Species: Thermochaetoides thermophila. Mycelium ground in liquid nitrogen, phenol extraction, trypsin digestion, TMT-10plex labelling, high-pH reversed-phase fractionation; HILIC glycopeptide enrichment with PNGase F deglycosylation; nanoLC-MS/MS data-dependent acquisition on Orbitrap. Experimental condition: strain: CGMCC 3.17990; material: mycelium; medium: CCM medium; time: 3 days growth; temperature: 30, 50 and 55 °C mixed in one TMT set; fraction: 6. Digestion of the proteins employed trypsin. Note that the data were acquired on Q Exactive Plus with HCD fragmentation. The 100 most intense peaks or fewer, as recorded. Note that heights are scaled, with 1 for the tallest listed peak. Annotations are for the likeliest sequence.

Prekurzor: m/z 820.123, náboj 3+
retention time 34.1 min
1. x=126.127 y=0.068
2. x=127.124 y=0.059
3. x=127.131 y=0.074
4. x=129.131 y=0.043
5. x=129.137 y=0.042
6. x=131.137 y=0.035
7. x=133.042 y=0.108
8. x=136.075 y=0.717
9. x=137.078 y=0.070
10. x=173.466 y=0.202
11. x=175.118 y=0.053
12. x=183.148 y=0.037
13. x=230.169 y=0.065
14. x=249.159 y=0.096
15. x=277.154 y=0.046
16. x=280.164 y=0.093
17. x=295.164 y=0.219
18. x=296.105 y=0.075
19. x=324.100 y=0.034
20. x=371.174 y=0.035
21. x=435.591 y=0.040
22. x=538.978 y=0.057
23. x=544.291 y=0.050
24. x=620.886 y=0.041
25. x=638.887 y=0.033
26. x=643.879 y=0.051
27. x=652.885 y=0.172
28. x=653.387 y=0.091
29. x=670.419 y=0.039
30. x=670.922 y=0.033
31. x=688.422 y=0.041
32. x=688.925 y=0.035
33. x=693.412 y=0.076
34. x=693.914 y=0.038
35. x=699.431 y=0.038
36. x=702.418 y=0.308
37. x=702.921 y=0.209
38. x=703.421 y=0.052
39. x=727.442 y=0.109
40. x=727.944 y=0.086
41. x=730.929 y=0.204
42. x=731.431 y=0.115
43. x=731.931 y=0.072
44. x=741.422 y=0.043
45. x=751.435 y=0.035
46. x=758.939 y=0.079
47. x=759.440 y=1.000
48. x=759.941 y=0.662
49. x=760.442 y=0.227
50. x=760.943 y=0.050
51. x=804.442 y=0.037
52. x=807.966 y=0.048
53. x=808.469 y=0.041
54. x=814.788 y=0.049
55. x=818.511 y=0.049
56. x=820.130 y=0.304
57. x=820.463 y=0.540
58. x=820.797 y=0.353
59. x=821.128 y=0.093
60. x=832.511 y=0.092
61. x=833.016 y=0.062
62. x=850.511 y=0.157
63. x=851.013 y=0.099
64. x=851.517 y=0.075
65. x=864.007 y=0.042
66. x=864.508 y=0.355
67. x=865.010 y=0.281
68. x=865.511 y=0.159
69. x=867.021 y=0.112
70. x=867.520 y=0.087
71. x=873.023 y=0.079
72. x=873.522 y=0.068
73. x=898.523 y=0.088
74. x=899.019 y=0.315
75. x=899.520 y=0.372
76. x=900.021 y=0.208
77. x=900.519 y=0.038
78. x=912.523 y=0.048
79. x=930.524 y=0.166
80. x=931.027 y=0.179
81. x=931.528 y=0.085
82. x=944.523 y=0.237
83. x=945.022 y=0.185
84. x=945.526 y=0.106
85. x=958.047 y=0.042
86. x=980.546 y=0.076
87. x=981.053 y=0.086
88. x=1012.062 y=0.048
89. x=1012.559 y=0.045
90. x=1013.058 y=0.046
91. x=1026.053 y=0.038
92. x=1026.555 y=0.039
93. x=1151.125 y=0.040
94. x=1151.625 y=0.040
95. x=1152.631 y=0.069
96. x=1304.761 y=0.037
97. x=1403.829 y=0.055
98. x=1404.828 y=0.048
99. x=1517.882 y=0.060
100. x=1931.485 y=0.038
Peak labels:
295.164	y2 +YI
1304.761	b7
652.885	b7 2+
1403.829	b8 +V
702.418	b8 2+
730.929	b9 2+ +G
1517.882	b10 +G
759.440	b10 2+
807.966	b11 2+ +P
864.508	b12 2+ +L
944.523	b13 2+ +C(+57.02)
1026.053	b14 2+ +Y
277.154	y2-H2O
643.879	b7-H2O 2+
693.412	b8-H2O 2+
296.105	internal C(+57.02)Y-CO
324.100	internal C(+57.02)Y
371.174	internal PLC(+57.02)
133.042	immonium C(cam)
136.075	immonium Y
230.169	whole tag
126.127	tag reporter
127.124	tag reporter
127.131	tag reporter
129.131	tag reporter
129.137	tag reporter
131.137	tag reporter
137.078	immonium Y M+1
653.387	b7 2+ M+1
693.914	b8-H2O 2+ M+1
702.921	b8 2+ M+1
703.421	b8 2+ M+2
731.431	b9 2+ M+1
731.931	b9 2+ M+2
759.941	b10 2+ M+1
760.442	b10 2+ M+2
760.943	b10 2+ M+3
808.469	b11 2+ M+1
865.010	b12 2+ M+1
865.511	b12 2+ M+2
945.022	b13 2+ M+1
945.526	b13 2+ M+2
1026.555	b14 2+ M+1
1404.828	b8 M+1
Candidate: (+229.16)-IK(+229.16)ELM(+15.99)NTVGGPLC(+57.02)YIYI
How sure: 0.99
PTMs: a TMT 6/10/11-plex tag on the N-terminus, a TMT 6/10/11-plex tag on K2, oxidation on M5 and carbamidomethylation on C13
Bond coverage: 9 of 16
Protein: Tyrosinase copper-binding domain-containing protein (CTHT_0018720, G0S2W4)
Protein's organism: Chaetomium thermophilum
Precursor neutral mass: 2457.347 Da